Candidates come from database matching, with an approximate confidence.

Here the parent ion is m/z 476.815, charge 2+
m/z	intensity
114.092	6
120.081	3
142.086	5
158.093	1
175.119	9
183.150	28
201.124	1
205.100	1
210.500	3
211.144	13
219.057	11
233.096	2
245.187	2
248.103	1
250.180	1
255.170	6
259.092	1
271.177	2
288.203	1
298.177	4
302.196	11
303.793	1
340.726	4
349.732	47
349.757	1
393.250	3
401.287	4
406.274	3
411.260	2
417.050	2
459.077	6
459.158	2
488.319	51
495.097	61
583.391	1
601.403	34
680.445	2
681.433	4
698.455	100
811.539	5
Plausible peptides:
- (ac)-VLPLSLLR (99%)
Elemental formula: C45H81N11O11 | Monoisotopic mass: 951.6117 Da | Share of listed intensity explained: 75% | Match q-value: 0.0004 | Source protein: U6 snRNA-associated Sm-like protein LSm4 (LOC116291920, A0A6P8HQR7)
Fragment annotation: a1 (114.09), b1 (142.09), y1-NH3 (158.09), y1 (175.12), LP-CO internal (183.15), LS internal (201.12), LP internal (211.14), b2 (255.17), y2-NH3 (271.18), y2 (288.20), PLS internal (298.18), y6-H2O++ (340.73), y6++ (349.73), y3 (401.29), y7++ (406.27), LPLS internal (411.26), y4 (488.32), y5-H2O (583.39), y5 (601.40), y6-H2O (680.45), y6-NH3 (681.43), y6 (698.46), y7 (811.54)

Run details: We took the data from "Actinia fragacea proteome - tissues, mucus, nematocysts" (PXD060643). The biological material was derived from Actinia fragacea. Recorded for this sample: extract: SDT buffer protein extract, trypsin digest. Digestion enzyme: trypsin. Peptides were fragmented with HCD and the spectra were recorded on Q Exactive HF.